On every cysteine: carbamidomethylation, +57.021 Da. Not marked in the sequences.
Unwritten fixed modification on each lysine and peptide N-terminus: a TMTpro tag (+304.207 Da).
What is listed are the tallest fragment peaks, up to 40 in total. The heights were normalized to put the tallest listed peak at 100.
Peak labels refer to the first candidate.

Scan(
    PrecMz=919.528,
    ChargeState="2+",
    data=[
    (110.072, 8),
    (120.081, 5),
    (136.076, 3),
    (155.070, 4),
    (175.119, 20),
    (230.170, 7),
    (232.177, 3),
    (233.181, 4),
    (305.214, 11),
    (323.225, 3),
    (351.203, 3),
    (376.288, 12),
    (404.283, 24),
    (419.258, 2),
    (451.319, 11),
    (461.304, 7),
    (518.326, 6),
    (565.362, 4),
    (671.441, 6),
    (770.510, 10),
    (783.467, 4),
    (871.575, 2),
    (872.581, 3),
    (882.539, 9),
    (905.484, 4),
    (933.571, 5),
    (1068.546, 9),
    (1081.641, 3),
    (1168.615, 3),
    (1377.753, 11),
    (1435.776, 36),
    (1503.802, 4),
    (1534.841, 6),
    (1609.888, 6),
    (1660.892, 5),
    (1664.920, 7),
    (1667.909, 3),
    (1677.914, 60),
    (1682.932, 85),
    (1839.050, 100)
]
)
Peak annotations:
mz,ion
175.119,y1 +R
905.484,y7
1068.546,y8 +Y
1377.753,y11 +PLV
404.283,b1 +V
461.304,b2 +G
671.441,b4 +PL
770.510,b5 +V
933.571,b6 +Y
376.288,a1
120.081,imm. F
136.076,imm. Y
305.214,cleaved tag
Interpretation: VGPLVYFLQQVDR (almost certain)
Modifications: only the fixed ones
Chemical formula: C80[13C]7H137N19[15N]2O22
Calculated mass: 1837.0423 Da
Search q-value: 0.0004
Taxon: Python bivittatus
Measured neutral mass: 1837.041 Da
Residues whose order the peaks leave open: P3-L4, F7-D12

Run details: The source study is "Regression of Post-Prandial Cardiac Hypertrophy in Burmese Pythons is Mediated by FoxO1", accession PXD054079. Sample source (organism): Python bivittatus. Sample details: material: heart ventricle tissue; mixed: pooled feeding timepoints (TMT multiplex). Peptides were generated by digestion with trypsin. Instrument of acquisition: Q Exactive HF-X. The software merged each recognised isotope cluster into one peak at charge 1.